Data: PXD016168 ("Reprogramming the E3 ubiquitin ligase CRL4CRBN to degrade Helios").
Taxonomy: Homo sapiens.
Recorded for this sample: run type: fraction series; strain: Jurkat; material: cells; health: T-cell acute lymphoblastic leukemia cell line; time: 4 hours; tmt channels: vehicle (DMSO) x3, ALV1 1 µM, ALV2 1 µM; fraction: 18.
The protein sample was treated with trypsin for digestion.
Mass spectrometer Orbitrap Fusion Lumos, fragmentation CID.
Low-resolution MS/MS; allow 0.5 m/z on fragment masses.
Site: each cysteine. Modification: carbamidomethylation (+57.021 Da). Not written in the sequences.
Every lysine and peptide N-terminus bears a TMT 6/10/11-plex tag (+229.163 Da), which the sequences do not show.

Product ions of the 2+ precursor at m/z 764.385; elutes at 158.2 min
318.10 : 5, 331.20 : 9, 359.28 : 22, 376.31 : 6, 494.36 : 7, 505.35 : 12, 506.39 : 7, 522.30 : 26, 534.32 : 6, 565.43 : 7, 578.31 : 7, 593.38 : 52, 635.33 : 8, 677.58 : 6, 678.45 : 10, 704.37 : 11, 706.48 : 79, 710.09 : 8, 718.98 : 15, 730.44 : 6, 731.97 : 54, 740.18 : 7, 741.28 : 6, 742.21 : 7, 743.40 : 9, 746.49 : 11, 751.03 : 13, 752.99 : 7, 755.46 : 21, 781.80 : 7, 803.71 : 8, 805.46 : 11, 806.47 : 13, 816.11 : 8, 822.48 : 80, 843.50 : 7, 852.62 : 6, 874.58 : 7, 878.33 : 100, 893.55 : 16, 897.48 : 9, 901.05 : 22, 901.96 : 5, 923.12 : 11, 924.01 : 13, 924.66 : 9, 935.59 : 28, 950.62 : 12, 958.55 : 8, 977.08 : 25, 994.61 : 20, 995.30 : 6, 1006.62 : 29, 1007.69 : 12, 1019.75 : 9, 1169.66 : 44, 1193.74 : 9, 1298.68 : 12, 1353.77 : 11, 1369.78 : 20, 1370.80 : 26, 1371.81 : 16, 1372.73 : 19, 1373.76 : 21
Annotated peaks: 578.31 y(4), 822.48 y(6) +PF, 935.59 y(7) +L, 1006.62 y(8) +A, 1169.66 y(9) +Y, 359.28 b(1) +E, 522.30 b(2) +Y, 593.38 b(3) +A, 706.48 b(4) +L, 803.71 b(5) +P, 950.62 b(6) +F, 1193.74 b(8) +GW, 1353.77 b(9) +C, 805.46 y(6)-NH3, 505.35 b(2)-NH3, 331.20 a(1), 494.36 a(2), 565.43 a(3), 678.45 a(4), 755.46 precursor-H2O^2+
Proposed peptide: EYALPFGWCR
Reliability: secure, 99%
Molecular formula: C69[13C]4H103N16[15N]O17S | Matched intensity: 44% | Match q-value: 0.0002 | Protein match: Neuralized-like protein 4 (NEURL4, Q96JN8) | Taxon: Homo sapiens | Measured neutral mass: 1526.755 Da